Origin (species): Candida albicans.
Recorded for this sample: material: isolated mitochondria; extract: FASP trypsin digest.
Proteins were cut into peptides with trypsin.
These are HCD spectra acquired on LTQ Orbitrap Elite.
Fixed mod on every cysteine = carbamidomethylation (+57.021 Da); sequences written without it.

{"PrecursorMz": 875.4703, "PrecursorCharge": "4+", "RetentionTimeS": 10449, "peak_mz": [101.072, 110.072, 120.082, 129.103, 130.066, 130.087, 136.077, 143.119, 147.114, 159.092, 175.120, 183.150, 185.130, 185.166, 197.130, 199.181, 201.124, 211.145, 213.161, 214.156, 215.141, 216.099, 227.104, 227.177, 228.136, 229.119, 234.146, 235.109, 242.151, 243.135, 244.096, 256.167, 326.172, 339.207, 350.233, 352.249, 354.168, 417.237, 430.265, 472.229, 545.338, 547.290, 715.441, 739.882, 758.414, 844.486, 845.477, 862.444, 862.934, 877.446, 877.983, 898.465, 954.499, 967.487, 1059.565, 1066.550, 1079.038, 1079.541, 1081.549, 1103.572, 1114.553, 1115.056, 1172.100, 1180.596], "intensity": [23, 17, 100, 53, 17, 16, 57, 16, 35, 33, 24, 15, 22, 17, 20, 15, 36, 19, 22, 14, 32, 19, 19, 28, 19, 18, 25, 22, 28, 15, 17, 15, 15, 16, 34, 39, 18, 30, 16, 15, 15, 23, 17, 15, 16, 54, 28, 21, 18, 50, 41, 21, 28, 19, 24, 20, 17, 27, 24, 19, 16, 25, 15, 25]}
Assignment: no peptide assigned